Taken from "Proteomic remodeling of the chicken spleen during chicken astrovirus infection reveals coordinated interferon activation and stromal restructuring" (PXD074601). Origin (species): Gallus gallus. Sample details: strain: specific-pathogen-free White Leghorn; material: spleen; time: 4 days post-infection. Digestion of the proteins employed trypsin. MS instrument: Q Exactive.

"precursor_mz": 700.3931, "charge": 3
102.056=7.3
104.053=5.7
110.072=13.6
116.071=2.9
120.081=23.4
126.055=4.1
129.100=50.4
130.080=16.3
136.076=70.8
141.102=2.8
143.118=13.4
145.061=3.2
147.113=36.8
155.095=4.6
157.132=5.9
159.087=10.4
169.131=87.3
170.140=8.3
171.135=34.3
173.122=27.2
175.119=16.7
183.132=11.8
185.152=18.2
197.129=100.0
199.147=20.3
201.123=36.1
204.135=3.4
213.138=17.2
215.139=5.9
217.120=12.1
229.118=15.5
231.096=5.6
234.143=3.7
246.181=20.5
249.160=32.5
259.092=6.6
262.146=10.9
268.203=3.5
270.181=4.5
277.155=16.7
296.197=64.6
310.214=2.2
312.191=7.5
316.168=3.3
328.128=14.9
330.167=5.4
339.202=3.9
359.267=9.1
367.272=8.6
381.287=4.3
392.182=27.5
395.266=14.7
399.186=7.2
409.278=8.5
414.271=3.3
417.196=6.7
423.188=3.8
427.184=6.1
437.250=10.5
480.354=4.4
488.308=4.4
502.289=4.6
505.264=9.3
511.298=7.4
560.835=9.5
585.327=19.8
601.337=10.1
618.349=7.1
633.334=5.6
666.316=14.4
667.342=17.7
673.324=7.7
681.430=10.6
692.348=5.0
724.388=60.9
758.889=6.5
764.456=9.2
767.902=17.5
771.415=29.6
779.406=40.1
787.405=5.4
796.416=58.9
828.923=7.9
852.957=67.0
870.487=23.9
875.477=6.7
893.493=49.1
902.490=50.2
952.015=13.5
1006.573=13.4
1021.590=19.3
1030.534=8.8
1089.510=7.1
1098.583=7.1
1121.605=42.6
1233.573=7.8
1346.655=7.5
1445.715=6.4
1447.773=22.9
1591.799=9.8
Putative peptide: VPVVLGSPDDVKEYLEIVK
Confidence: confident
Chemical formula: C97H159N21O30
Theoretical neutral mass: 2098.1562 Da
Intensity explained: 51%
Bond coverage: 15 of 18
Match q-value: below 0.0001
Order taken from the database: V1-P2, P8-D9, Y14-L15
Fragment ions:
- 102.056: imm. E
- 136.076: imm. Y
- 145.061: int. GS
- 147.113: y1
- 169.131: a2
- 197.129: b2
- 246.181: y2
- 268.203: a3
- 270.181: int. VLG
- 296.197: b3
- 359.267: y3
- 367.272: a4
- 395.266: b4
- 409.278: int. PVVL
- 427.184: int. PDDV
- 488.308: y4
- 502.289: y8-H2O^2
- 511.298: y8^2
- 560.835: y9^2
- 618.349: y10^2
- 667.342: y11-NH3^2
- 724.388: y12^2
- 758.889: y13-H2O^2
- 764.456: y6
- 767.902: y13^2
- 787.405: y14-H2O^2
- 796.416: y14^2
- 852.957: y15^2
- 875.477: y7-H2O
- 893.493: y7
- 902.490: y16^2
- 952.015: y17^2
- 1021.590: y8
- 1447.773: y12
Apparently also in the isolation window: YLDLILNDYVR [z=2] - y1 175.119, b2 277.155, b3 392.182, y3 437.250, b4 505.264, y5 666.316, y6 779.406